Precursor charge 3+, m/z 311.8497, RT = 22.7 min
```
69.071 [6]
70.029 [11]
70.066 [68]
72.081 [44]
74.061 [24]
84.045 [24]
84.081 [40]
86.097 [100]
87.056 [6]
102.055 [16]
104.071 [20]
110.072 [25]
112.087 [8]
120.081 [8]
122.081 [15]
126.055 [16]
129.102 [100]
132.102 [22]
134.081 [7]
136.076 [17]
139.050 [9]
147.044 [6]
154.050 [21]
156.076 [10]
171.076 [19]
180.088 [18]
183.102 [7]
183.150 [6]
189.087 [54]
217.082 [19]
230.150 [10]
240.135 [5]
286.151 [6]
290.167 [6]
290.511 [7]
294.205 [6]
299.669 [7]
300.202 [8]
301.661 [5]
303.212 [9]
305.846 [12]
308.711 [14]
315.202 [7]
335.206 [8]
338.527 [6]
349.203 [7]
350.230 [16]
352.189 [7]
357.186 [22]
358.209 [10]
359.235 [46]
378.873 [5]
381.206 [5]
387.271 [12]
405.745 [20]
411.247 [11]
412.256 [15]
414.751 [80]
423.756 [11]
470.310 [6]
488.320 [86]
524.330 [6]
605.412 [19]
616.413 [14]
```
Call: SETKTRVL (prob. 80%) / TDTKRTVI (prob. 15%)
The fragments do not clearly separate these candidates.
Explained peaks, assuming the first: 132.102 = y1 | 387.271 = y3 | 488.320 = y4 | 616.413 = y5 | 308.711 = y5++ | 359.235 = y6++ | 423.756 = y7++ | 217.082 = b2 | 352.189 = b6++ | 470.310 = y4-H2O | 350.230 = y6-H2O++ | 414.751 = y7-H2O++ | 189.087 = a2 | 305.846 = parent-H2O+++ | 230.150 = internal TK | 72.081 = imm. V | 74.061 = imm. T | 84.045 = imm. E-H2O | 84.081 = imm. K-NH3 | 86.097 = imm. L/I | 102.055 = imm. E | 112.087 = imm. R-NH3

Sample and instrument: The sample is from Homo sapiens. Sample details: strain: HMy2.C1R transfected with HLA-B*40:02; material: B lymphoblastoid cells; extract: HLA class I-bound peptides (W6/32 immunoaffinity, acid elution). The peptides were not produced by a protease digestion step. Which instrument and fragmentation? Q Exactive and HCD.